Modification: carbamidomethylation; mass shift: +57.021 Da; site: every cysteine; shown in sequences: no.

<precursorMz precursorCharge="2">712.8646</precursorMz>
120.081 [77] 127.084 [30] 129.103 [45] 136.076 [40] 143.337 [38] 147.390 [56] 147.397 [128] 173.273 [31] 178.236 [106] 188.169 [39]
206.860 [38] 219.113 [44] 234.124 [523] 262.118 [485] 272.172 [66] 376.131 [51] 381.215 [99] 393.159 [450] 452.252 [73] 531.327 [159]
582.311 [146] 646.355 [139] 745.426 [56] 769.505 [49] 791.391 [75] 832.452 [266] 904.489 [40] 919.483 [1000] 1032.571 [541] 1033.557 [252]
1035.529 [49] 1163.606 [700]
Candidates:
1. NFMLSSVDVERK 0.99
Mods: none
Matched intensity: 79%
Measured neutral mass: 1423.715 Da
Order not fixed by the main ion series: N1-F2, V9-K12
Fragment ions:
imm(F)	120.081
y_1-H2O	129.103
a_2	234.124
b_2	262.118
b_3-NH3	376.131
b_3	393.159
y_4	531.327
y_10++	582.311
y_5	646.355
y_6	745.426
y_7	832.452
y_8	919.483
y_9	1032.571
y_10	1163.606

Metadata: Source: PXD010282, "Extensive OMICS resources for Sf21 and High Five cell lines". Organisms in this study: Spodoptera frugiperda and Trichoplusia ni. Conditions of this sample: strain: High Five; material: cells; extract: tryptic peptides, high pH reversed-phase prefractionated; method: MaxQuant Andromeda peak list, HCD FTMS. Proteins were proteolysed with trypsin. Fragment m/z values are singly charged equivalents where a charge could be assigned, and as recorded otherwise.